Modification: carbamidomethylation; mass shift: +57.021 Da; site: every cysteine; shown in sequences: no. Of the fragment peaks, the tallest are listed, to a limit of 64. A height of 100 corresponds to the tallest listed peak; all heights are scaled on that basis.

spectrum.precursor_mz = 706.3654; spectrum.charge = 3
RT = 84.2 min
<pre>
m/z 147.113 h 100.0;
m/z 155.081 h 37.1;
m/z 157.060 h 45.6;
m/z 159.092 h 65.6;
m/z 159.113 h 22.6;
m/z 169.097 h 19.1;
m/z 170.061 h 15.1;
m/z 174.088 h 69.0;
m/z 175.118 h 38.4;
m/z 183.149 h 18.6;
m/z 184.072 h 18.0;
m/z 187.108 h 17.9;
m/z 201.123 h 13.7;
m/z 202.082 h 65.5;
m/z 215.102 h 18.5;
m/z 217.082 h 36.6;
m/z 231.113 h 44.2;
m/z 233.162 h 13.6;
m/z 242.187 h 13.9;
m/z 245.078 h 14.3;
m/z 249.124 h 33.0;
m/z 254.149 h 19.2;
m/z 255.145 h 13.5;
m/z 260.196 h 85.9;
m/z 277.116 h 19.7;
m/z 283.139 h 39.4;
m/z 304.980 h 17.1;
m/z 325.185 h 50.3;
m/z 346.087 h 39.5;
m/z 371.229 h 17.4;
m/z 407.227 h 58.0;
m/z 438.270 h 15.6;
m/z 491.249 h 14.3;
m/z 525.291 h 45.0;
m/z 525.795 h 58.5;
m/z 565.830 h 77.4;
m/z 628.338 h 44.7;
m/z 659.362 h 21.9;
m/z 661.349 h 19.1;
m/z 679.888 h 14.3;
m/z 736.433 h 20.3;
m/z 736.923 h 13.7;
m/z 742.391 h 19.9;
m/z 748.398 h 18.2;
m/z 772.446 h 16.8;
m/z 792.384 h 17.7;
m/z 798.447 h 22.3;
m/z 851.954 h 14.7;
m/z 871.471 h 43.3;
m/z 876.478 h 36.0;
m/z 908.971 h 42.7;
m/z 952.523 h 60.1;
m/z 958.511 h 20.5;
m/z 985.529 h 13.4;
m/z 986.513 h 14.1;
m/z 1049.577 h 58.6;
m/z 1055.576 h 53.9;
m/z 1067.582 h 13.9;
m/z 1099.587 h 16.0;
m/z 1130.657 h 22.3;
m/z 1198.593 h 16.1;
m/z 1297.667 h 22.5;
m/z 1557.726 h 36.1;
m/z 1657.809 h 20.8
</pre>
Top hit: NSVDDDILDIRLEVMELK
Posterior probability: 90%
Elemental formula: C90H153N23O33S; Theoretical neutral mass: 2116.0722 Da; Error: +1.0 ppm; Explained intensity: 33%; Bonds covered: 8 of 17; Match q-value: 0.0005; Organism: Dreissena polymorpha; Measured neutral mass: 2116.074 Da; Residues whose order the peaks leave open: N1-S2, L8-D9, I10-L12, E13-E16
Explained peaks:
<pre>
m/z 147.113 h 100.0 annotation y1;
m/z 155.081 h 37.1 annotation unassigned;
m/z 157.060 h 45.6 annotation unassigned;
m/z 159.092 h 65.6 annotation unassigned;
m/z 159.113 h 22.6 annotation unassigned;
m/z 169.097 h 19.1 annotation unassigned;
m/z 170.061 h 15.1 annotation unassigned;
m/z 174.088 h 69.0 annotation a2;
m/z 175.118 h 38.4 annotation unassigned;
m/z 183.149 h 18.6 annotation unassigned;
m/z 184.072 h 18.0 annotation b2-H2O;
m/z 187.108 h 17.9 annotation unassigned;
m/z 201.123 h 13.7 annotation unassigned;
m/z 202.082 h 65.5 annotation b2;
m/z 215.102 h 18.5 annotation unassigned;
m/z 217.082 h 36.6 annotation unassigned;
m/z 231.113 h 44.2 annotation unassigned;
m/z 233.162 h 13.6 annotation unassigned;
m/z 242.187 h 13.9 annotation y2-H2O;
m/z 245.078 h 14.3 annotation unassigned;
m/z 249.124 h 33.0 annotation unassigned;
m/z 254.149 h 19.2 annotation unassigned;
m/z 255.145 h 13.5 annotation unassigned;
m/z 260.196 h 85.9 annotation y2;
m/z 277.116 h 19.7 annotation unassigned;
m/z 283.139 h 39.4 annotation b3-H2O;
m/z 304.980 h 17.1 annotation unassigned;
m/z 325.185 h 50.3 annotation unassigned;
m/z 346.087 h 39.5 annotation internal DDD;
m/z 371.229 h 17.4 annotation y3-H2O;
m/z 407.227 h 58.0 annotation unassigned;
m/z 438.270 h 15.6 annotation unassigned;
m/z 491.249 h 14.3 annotation unassigned;
m/z 525.291 h 45.0 annotation unassigned;
m/z 525.795 h 58.5 annotation unassigned;
m/z 565.830 h 77.4 annotation y9++;
m/z 628.338 h 44.7 annotation unassigned;
m/z 659.362 h 21.9 annotation unassigned;
m/z 661.349 h 19.1 annotation unassigned;
m/z 679.888 h 14.3 annotation y11++;
m/z 736.433 h 20.3 annotation y12++;
m/z 736.923 h 13.7 annotation unassigned;
m/z 742.391 h 19.9 annotation unassigned;
m/z 748.398 h 18.2 annotation y6;
m/z 772.446 h 16.8 annotation unassigned;
m/z 792.384 h 17.7 annotation unassigned;
m/z 798.447 h 22.3 annotation unassigned;
m/z 851.954 h 14.7 annotation unassigned;
m/z 871.471 h 43.3 annotation unassigned;
m/z 876.478 h 36.0 annotation unassigned;
m/z 908.971 h 42.7 annotation y15++;
m/z 952.523 h 60.1 annotation unassigned;
m/z 958.511 h 20.5 annotation y16++;
m/z 985.529 h 13.4 annotation unassigned;
m/z 986.513 h 14.1 annotation unassigned;
m/z 1049.577 h 58.6 annotation unassigned;
m/z 1055.576 h 53.9 annotation unassigned;
m/z 1067.582 h 13.9 annotation unassigned;
m/z 1099.587 h 16.0 annotation unassigned;
m/z 1130.657 h 22.3 annotation y9;
m/z 1198.593 h 16.1 annotation unassigned;
m/z 1297.667 h 22.5 annotation unassigned;
m/z 1557.726 h 36.1 annotation unassigned;
m/z 1657.809 h 20.8 annotation unassigned
</pre>

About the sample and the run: Sampled organism(s): Dreissena polymorpha. Protein cleavage by trypsin. Instrument: Q Exactive HF.